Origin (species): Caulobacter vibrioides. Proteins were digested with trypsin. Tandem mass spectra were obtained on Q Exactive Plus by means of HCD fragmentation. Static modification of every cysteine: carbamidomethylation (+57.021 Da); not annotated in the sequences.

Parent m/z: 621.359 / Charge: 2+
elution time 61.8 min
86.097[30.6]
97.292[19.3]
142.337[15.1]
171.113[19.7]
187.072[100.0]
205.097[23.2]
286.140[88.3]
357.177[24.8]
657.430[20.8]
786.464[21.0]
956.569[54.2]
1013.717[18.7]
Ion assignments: y7 = 657.43; y8 = 786.46; y10 = 956.57; b2 = 187.07; b3 = 286.14; b4 = 357.18; internal AV = 171.11; imm. L/I = 86.10
Putative peptide: DAVAVEAALAALK, probability 90%
Molecular formula: C55H96N14O18
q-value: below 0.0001
Source protein: Methylmalonyl-CoA mutase MeaA-like protein (CCNA_03177, A0A0H3CCK3)
Residues: 444-456
Organism: Caulobacter vibrioides
Order not fixed by the main ion series: D1-A2, A7-K13